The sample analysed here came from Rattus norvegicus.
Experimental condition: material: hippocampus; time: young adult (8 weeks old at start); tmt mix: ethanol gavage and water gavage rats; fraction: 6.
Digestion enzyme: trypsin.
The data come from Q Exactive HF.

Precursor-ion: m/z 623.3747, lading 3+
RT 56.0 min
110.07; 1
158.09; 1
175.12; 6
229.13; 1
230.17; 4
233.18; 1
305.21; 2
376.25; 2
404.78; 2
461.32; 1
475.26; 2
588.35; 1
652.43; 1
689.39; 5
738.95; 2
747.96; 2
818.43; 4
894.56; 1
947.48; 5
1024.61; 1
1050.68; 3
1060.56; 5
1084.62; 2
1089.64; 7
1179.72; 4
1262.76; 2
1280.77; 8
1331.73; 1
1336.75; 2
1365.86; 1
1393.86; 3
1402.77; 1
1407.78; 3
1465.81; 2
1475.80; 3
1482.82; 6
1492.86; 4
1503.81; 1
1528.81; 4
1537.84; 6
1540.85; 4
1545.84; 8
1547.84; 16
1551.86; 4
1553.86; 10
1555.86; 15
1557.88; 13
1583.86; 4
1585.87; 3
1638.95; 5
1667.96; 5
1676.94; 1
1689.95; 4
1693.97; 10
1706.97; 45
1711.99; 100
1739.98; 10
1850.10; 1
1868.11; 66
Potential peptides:
1. [TMTpro]-AK[TMTpro]IEETITQAR, probability 99%
PTMs: a TMTpro tag on the N-terminus and a TMTpro tag on K2; Precursor mass error: -0.1 ppm; Intensity explained: 30%; Organism: Rattus norvegicus
Peak assignments:
158.09,y1-NH3
175.12,y1
229.13,y2-NH3
305.21,intact tag
376.25,b1
404.78,b2^2+
461.32,b3^2+
475.26,y4
588.35,y5
689.39,y6
738.95,b8-H2O^2+
747.96,b8^2+
818.43,y7
947.48,y8
1050.68,b4
1060.56,y9
1179.72,b5
1262.76,b6-H2O
1280.77,b6
1365.86,a7
1393.86,b7
1492.86,y10
1868.11,precursor